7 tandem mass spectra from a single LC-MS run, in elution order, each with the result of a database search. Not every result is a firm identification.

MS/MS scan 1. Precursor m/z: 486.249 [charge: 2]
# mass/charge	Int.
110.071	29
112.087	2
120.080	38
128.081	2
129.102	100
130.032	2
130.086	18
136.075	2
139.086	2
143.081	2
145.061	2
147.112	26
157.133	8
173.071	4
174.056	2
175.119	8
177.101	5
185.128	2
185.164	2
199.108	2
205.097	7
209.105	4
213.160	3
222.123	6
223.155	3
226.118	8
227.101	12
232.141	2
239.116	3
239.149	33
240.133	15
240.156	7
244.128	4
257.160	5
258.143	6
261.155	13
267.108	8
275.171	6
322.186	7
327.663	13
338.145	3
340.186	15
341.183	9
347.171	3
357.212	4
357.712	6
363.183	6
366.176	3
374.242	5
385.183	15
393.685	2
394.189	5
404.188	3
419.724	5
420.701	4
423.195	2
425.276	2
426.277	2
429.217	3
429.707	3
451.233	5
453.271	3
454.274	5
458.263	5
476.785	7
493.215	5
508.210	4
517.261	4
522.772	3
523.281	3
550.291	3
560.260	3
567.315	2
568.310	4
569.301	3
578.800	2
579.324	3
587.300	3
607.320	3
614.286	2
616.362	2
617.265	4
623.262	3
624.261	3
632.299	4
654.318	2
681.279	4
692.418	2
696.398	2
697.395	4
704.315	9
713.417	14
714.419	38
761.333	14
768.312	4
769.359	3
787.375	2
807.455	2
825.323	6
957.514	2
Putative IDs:
1. LAHEVGW[+31.9898]K: 0.90
Mods: dioxidation on W7
Labelled peaks: {"Imm-H": 110.071, "y1-H2O": 129.102, "y1-NH3": 130.086, "y1": 147.112, "a2": 157.133, "b2": 185.128, "b4^2": 226.118, "b3": 322.186, "int AHE": 338.145, "y2-H2O": 347.171, "int HEV": 366.176, "y6-H2O^2": 385.183, "y6^2": 394.189, "b7-H2O^2": 404.188, "y7-H2O^2": 420.701, "int HEVG": 423.195, "y7^2": 429.707, "b4": 451.233, "b5": 550.291, "a6": 579.324, "b6": 607.320, "y5-H2O": 632.299, "y6-H2O": 769.359, "y6": 787.375}

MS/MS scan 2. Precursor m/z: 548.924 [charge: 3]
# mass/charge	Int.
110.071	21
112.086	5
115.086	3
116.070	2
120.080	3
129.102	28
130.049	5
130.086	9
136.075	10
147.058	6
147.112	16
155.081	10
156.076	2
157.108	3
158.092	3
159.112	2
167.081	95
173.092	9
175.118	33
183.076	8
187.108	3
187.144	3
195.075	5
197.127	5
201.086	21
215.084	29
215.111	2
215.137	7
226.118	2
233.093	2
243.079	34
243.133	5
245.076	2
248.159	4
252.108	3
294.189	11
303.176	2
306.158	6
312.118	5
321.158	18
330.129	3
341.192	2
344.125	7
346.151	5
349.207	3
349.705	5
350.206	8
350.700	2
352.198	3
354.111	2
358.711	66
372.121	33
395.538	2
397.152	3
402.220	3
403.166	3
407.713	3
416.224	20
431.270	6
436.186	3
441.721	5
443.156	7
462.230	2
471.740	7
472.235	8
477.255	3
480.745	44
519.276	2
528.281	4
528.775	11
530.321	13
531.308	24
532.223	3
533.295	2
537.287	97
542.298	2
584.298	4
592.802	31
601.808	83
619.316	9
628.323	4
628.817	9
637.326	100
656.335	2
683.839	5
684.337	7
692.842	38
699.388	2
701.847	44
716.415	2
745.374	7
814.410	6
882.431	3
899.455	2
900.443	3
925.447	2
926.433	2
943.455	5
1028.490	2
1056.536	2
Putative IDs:
1. EME[-18.0106]AELEDERKQR: 0.60
2. E[-18.0106]MEAELEDERKQR: 0.30
Labelled peaks under the best match: {"Imm-R-NH3": 112.086, "int E[-18.0106]A-CO": 155.081, "y1-H2O": 157.108, "y1-NH3": 158.092, "int AE-CO": 173.092, "y1": 175.118, "int E[-18.0106]A": 183.076, "int AE": 201.086, "int EL-CO": 215.137, "a2": 233.093, "b2-H2O": 243.079, "int EL": 243.133, "int ED": 245.076, "y4^2": 294.189, "y2": 303.176, "int E[-18.0106]AE": 312.118, "a3": 344.125, "y5-H2O^2": 349.705, "b3-H2O": 354.111, "y5^2": 358.711, "b3": 372.121, "y6-NH3^2": 407.713, "y6^2": 416.224, "y3": 431.270, "b4": 443.156, "y11^3": 462.230, "y7-H2O^2": 471.740, "y7-NH3^2": 472.235, "y7^2": 480.745, "y8-H2O^2": 528.281, "y8-NH3^2": 528.775, "y8^2": 537.287, "y9-H2O^2": 592.802, "y9^2": 601.808, "y10-H2O^2": 628.323, "y10-NH3^2": 628.817, "y10^2": 637.326, "y11-H2O^2": 683.839, "y11-H2O^2 isotope": 684.337, "y11^2": 692.842, "y5-NH3": 699.388, "y5": 716.415, "y6-NH3": 814.410, "y7-NH3": 943.455, "y8-NH3": 1056.536}

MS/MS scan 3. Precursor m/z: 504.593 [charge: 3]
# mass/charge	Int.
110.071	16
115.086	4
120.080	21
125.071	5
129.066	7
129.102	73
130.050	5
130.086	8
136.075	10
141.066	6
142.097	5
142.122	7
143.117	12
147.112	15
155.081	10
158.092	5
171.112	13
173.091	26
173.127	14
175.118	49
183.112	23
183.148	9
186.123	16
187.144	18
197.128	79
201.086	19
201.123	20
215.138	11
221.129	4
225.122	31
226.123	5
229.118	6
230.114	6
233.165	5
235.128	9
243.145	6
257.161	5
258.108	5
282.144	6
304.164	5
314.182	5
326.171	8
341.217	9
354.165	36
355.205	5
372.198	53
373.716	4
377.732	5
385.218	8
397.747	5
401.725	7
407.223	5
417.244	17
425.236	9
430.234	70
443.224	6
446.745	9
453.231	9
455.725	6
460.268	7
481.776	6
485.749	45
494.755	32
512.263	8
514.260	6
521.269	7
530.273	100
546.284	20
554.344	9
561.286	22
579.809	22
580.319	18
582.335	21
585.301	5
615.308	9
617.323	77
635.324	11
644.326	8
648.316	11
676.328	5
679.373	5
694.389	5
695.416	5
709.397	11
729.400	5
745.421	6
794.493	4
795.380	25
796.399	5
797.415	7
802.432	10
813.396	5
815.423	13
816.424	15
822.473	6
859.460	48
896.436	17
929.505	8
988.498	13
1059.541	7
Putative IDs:
1. [-18.0106]-ELEVAEGGKAELER: 0.75
Labelled peaks: {"int VA-CO": 143.117, "y1-NH3": 158.092, "int VA": 171.112, "int AE-CO": 173.091, "y1": 175.118, "int GK": 186.123, "a2": 197.128, "int AE": 201.086, "int EV-CO": 201.123, "b2": 225.122, "b2 isotope": 226.123, "int EV": 229.118, "int GGK": 243.145, "int GKA": 257.161, "int AEG": 258.108, "y2": 304.164, "int GGKA": 314.182, "a3": 326.171, "b3": 354.165, "y7^2": 401.725, "y3": 417.244, "a4": 425.236, "y8^2": 430.234, "b4": 453.231, "y9-H2O^2": 485.749, "y9^2": 494.755, "y10-H2O^2": 521.269, "y10^2": 530.273, "y4": 546.284, "y11^2": 579.809, "y5": 617.323, "y12-H2O^2": 635.324, "y12^2": 644.326, "y6": 745.421, "y7": 802.432, "y8": 859.460, "y9": 988.498, "y10": 1059.541}

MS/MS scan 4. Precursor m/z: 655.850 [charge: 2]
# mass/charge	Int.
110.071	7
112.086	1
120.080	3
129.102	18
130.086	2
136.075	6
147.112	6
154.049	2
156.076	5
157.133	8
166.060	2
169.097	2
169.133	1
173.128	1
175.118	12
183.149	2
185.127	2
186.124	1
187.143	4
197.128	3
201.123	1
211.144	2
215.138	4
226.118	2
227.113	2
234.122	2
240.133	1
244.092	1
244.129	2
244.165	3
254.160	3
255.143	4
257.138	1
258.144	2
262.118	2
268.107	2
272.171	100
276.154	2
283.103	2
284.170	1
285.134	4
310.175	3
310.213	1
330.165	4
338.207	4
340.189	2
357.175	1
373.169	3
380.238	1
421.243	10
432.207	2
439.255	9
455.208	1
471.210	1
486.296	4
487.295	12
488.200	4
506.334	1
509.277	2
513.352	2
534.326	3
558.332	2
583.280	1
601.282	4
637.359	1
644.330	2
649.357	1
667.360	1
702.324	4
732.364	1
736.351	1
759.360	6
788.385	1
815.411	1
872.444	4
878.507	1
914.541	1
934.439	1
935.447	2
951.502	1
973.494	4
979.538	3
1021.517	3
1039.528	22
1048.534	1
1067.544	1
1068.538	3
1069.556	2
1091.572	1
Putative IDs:
1. [-18.0106]-ELLTLDEKDPR: 0.70
Labelled peaks: {"Imm-R-NH3": 112.086, "y1": 175.118, "int LT-CO": 187.143, "a2": 197.128, "int LT": 215.138, "int EK-H2O": 240.133, "int KD": 244.129, "y2-H2O": 254.160, "y2-NH3": 255.143, "int EK": 258.144, "y2": 272.171, "a3": 310.213, "int TLD": 330.165, "b3": 338.207, "int DEK": 373.169, "b4-H2O": 421.243, "b4": 439.255, "int DEKD": 488.200, "b5-H2O": 534.326, "y5": 644.330, "b6-H2O": 649.357, "b6": 667.360, "y6": 759.360, "y7": 872.444, "y8": 973.494, "b9-H2O": 1021.517, "b9": 1039.528, "y9-NH3": 1069.556}

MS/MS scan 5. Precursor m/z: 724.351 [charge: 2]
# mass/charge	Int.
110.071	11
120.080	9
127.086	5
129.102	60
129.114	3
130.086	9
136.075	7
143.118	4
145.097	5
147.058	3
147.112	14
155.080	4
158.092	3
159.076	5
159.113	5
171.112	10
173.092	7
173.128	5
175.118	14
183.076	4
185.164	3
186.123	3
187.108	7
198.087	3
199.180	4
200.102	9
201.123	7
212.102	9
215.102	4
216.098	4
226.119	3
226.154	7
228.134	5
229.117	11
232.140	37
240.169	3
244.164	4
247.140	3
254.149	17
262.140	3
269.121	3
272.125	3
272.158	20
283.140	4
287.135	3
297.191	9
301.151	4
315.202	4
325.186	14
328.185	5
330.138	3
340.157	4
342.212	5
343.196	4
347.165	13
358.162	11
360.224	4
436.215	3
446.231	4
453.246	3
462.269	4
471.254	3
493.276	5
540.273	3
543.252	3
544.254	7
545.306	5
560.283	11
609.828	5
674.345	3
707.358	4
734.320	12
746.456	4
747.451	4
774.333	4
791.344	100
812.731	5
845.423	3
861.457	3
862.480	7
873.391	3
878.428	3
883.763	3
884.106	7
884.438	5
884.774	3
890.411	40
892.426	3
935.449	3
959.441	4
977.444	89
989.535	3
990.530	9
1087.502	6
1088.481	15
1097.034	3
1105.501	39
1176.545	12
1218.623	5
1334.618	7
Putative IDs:
1. LGTAQSVGC[+71.0371]NVDGR: 0.90
Labelled peaks: {"Imm-R": 129.114, "a2": 143.118, "int TA-CO": 145.097, "int TA-H2O": 155.080, "y1-NH3": 158.092, "int GT": 159.076, "int SV-CO": 159.113, "b2": 171.112, "int TA": 173.092, "y1": 175.118, "int SV": 187.108, "int QS-H2O": 198.087, "int AQ": 200.102, "int VD": 215.102, "int QS": 216.098, "y2": 232.140, "a3": 244.164, "b3-H2O": 254.149, "int AQS-H2O": 269.121, "int VDG": 272.125, "b3": 272.158, "int TAQ-H2O": 283.140, "int AQS": 287.135, "int TAQ": 301.151, "a4": 315.202, "b4-H2O": 325.186, "y3-NH3": 330.138, "b4": 343.196, "y3": 347.165, "y4": 446.231, "b5-H2O": 453.246, "b5": 471.254, "b6-H2O": 540.273, "y5-NH3": 543.252, "y10-H2O^2": 544.254, "y6": 734.320, "y7": 791.344, "y8-NH3": 873.391, "y8": 890.411, "y9-H2O": 959.441, "y9": 977.444, "y10-NH3": 1088.481, "y10": 1105.501, "y11": 1176.545, "y13": 1334.618}

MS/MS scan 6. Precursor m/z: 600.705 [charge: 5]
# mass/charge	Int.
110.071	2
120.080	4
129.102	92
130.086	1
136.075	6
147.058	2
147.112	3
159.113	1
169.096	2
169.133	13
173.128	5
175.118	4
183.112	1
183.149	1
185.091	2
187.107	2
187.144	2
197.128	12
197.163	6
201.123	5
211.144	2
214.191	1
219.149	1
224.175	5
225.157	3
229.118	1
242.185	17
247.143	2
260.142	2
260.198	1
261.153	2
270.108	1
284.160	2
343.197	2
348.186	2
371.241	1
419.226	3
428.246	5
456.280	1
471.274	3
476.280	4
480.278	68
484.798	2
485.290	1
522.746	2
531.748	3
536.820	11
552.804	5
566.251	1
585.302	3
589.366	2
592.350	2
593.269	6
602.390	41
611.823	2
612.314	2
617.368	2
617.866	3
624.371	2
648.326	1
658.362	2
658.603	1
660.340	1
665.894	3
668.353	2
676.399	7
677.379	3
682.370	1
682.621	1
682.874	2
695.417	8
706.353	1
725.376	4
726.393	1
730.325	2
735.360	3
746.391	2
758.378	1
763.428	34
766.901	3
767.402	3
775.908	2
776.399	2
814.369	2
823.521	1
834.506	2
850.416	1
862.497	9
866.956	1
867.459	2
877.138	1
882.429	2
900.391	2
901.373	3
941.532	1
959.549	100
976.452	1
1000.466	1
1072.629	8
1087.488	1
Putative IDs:
1. LKTNHIGHTGYLNTVTVSPDGSLC[+71.0371]ASGGK as its M+1 isotope: 0.90
Labelled peaks: {"Imm-H": 110.071, "y1-H2O": 129.102, "y1-NH3": 130.086, "Imm-Y": 136.075, "y1": 147.112, "y2-NH3": 187.107, "a2": 214.191, "b2-H2O": 224.175, "b2-NH3": 225.157, "b2": 242.185, "y3": 261.153, "y4": 348.186, "y5": 419.226, "y11-H2O^2": 522.746, "y11^2": 531.748, "y12-H2O^2": 566.251, "y6": 593.269, "b11^2": 611.823, "b12^2": 668.353, "y7": 706.353, "b13^2": 725.376, "b14-H2O^2": 766.901, "b14-NH3^2": 767.402, "b14^2": 775.908, "y9": 850.416, "b16-H2O^2": 866.956, "b16-NH3^2": 867.459}

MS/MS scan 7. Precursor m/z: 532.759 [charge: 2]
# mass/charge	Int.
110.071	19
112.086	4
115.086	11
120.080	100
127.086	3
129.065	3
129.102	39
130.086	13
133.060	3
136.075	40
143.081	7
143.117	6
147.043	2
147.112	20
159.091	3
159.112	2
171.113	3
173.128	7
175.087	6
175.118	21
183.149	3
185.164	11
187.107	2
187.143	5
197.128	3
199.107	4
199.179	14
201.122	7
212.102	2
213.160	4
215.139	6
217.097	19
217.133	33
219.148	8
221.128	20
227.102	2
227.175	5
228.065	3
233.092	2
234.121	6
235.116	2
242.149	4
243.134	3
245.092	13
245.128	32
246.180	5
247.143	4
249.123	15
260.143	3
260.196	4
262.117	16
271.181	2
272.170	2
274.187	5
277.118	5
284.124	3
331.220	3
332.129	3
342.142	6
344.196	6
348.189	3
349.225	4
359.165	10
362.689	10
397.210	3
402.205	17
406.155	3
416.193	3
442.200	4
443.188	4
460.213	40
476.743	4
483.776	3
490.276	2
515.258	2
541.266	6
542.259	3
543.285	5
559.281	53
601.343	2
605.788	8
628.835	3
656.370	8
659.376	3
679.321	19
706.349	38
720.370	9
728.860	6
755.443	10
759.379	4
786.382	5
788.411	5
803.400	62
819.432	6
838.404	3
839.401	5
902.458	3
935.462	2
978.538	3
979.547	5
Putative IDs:
1. FNPFVTS[-18.0106]DR: 0.40
2. FNPFVTSD[-18.0106]R: 0.40
3. FNPFVT[-18.0106]SDR: 0.05
Labelled peaks under the best match: {"Imm-R-NH3": 112.086, "Imm-F": 120.080, "int VT-CO": 173.128, "y1": 175.118, "int VT": 201.122, "int NP": 212.102, "int PF-CO": 217.133, "int FV-CO": 219.148, "a2": 234.121, "b2-NH3": 245.092, "int PF": 245.128, "int FV": 247.143, "b2": 262.117, "b3-NH3": 342.142, "int PFV": 344.196, "int FVT": 348.189, "b3": 359.165, "y7^2": 402.205, "y4-H2O": 442.200, "y4-NH3": 443.188, "y4": 460.213, "y5-H2O": 541.266, "y5-NH3": 542.259, "y5": 559.281, "b6": 706.349, "y7-NH3": 786.382, "y7": 803.400}

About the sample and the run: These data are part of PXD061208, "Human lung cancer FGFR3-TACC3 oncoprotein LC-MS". Sample origin: Homo sapiens. RIPA lysis, anti-FLAG M2 bead immunoprecipitation, FASP trypsin digestion; nanoLC (C18, 60 min gradient) on Orbitrap Exploris 480 with FAIMS (-40/-60 V), DDA HCD, label-free. Experimental condition: strain: A549; material: cell lysate immunoprecipitate; genotype: FGFR3 overexpression; extract: anti-FLAG immunoprecipitation. Proteins were proteolysed with trypsin. Tandem mass spectra were obtained on Orbitrap Exploris 480 by means of HCD fragmentation.